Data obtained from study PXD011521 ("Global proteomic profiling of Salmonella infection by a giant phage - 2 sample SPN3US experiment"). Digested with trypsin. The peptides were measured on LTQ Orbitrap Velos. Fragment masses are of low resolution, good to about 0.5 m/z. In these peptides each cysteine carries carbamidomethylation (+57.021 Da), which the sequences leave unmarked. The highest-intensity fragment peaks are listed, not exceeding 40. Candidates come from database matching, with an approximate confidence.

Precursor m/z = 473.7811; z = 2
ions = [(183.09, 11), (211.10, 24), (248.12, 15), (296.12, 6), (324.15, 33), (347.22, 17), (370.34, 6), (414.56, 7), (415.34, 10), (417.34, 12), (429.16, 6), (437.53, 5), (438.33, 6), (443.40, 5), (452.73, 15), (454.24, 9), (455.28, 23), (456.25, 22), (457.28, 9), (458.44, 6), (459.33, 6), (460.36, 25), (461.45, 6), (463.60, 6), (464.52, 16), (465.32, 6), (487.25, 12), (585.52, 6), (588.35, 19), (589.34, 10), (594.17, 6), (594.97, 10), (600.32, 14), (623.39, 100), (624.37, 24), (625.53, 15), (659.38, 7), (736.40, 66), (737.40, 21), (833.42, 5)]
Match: LD[Dehydrated]LYITVK
Probability: 85%
Lower-ranked matches: IPFIETVK (prob. 5%)
Modified residues: dehydration on D2
Error: -6.2 ppm
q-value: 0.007
Neutral mass: 945.548 Da
Interpreted peaks, taking the likeliest candidate:
347.22  y3
460.36  y4
623.39  y5
736.40  y6
833.42  y7
417.34  y7++
211.10  b2
324.15  b3
487.25  b4
600.32  b5
443.40  y4-NH3
183.09  a2
296.12  a3
459.33  a4
461.45  y4 iso1
624.37  y5 iso1
737.40  y6 iso1